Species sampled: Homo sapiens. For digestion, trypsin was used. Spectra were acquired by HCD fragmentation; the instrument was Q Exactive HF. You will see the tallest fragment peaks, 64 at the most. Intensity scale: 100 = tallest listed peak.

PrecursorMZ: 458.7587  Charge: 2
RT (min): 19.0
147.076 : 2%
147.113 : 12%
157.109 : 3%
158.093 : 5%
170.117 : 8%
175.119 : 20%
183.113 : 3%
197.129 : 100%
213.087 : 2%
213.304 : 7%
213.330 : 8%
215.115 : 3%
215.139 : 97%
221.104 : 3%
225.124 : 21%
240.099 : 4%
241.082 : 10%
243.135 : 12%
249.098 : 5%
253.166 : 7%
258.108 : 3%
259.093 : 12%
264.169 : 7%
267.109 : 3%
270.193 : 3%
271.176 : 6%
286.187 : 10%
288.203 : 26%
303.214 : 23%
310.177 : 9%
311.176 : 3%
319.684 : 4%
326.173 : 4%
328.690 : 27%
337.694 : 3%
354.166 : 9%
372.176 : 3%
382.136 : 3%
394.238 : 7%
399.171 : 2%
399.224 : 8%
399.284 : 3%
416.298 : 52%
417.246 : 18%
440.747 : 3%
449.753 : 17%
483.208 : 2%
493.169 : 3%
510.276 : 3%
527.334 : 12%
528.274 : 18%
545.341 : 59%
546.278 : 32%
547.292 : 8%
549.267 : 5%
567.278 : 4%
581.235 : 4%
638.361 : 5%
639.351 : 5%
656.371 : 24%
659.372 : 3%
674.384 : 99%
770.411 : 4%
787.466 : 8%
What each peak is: 175.12 -> y1; 303.21 -> y2; 416.30 -> y3; 545.34 -> y4; 674.38 -> y5; 337.69 -> y5^2; 787.47 -> y6; 394.24 -> y6^2; 243.14 -> b2; 372.18 -> b3; 157.11 -> y1-H2O; 158.09 -> y1-NH3; 286.19 -> y2-NH3; 527.33 -> y4-H2O; 264.17 -> y4-H2O^2; 656.37 -> y5-H2O; 328.69 -> y5-H2O^2; 225.12 -> b2-H2O; 354.17 -> b3-H2O; 483.21 -> b4-H2O; 215.14 -> a2; 449.75 -> precursor-H2O^2; 241.08 -> internal EE-H2O; 259.09 -> internal EE
Proposed peptides:
- ELEELKR	leaning
- ELEEIRK	doubtful
Neutral mass: 915.503 Da